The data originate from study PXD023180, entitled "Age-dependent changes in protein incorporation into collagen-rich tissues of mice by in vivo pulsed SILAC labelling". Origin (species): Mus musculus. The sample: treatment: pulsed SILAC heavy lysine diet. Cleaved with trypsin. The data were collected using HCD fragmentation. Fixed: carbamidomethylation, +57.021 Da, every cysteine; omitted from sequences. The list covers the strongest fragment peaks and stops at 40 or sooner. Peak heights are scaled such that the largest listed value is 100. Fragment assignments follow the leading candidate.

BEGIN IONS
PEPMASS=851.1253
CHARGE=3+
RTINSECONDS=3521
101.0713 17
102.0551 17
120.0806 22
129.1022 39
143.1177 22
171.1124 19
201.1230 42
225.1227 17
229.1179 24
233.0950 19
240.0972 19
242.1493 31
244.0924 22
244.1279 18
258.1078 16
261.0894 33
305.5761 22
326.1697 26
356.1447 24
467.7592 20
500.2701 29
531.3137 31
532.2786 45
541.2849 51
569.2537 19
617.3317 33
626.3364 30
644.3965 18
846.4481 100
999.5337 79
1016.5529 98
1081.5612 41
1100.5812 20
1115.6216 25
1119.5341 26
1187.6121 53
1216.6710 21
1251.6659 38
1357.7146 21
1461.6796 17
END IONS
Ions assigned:
101.0713  a1
102.0551  E immonium
143.1177  internal LG-28
171.1124  internal LG
201.1230  internal IS
229.1179  internal LD
240.0972  b2-18
244.0924  internal NE
244.1279  internal DK
258.1078  b2
356.1447  internal PEE
467.7592  b8-18(2+)
500.2701  y9(2+)
531.3137  y5
532.2786  b9-18(2+)
541.2849  b9(2+)
617.3317  b11-18(2+)
626.3364  b11(2+)
644.3965  y6
999.5337  y9
1081.5612  b9
1100.5812  y10
1187.6121  y11
1251.6659  b11
1357.7146  y13
Best hit: QELRPTLNELGISTPEELGLDKV
Probability: 0.90
Not ruled out: none in contention
Molecular formula: C111H187N29O39; Monoisotopic mass: 2550.3541 Da; Precursor error: -0.0 ppm; Matched intensity: 59%; Cleavages seen: 9 of 22; Protein: Cytochrome c oxidase subunit 5A, mitochondrial (Cox5a, P12787); Location: 124-146; Cleavage: one end was not made by the enzyme